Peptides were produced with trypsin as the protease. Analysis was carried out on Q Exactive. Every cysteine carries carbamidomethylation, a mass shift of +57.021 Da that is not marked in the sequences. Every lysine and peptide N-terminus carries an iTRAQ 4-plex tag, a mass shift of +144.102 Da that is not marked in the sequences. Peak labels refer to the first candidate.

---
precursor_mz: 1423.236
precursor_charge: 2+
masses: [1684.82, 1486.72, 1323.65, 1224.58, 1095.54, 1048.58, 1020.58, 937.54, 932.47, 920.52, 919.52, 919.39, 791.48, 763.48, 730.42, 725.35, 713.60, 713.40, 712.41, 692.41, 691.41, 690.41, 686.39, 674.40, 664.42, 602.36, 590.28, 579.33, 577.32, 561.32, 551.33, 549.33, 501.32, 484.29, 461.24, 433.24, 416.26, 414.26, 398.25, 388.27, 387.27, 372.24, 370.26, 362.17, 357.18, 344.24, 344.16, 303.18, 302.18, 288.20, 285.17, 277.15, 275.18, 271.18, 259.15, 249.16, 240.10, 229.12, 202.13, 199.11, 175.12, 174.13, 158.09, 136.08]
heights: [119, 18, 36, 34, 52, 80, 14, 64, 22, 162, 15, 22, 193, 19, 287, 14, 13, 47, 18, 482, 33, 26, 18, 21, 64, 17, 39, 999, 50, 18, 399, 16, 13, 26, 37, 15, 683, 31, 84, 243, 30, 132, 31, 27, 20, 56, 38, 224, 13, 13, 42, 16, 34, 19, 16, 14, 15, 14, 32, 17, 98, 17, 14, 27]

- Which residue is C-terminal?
  Arginine, R.

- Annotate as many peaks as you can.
  y1 (175.12), y2 (288.20), y3 (387.27), y4 (501.32), y5 (602.36), y6 (730.42), y8 (932.47), y9 (1095.54), y10 (1224.58), y11 (1323.65), y12 (1486.72), y14 (1684.82), b1 (202.13), b2 (303.18), b3 (416.26), b4 (579.33), b5 (692.41), b6 (791.48), b7 (920.52), b8 (1048.58), y1-NH3 (158.09), y2-NH3 (271.18), y4-NH3 (484.29), y6-H2O (712.41), y6-NH3 (713.40), b2-H2O (285.17), b3-H2O (398.25), b4-H2O (561.32), b5-H2O (674.40), a1 (174.13), a2 (275.18), a3 (388.27), a4 (551.33), a5 (664.42), a6 (763.48), a8 (1020.58), internal PT (199.11), internal VE (229.12), internal LY-CO (249.16), internal LY (277.15), internal PTY-H2O (344.16), internal VEQ (357.18), internal PTY (362.17), internal PTYV (461.24), internal PTYVE (590.28), imm Y (136.08)

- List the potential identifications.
  GTLYIVEQIPTYVEYSDQTNVLR [0.99]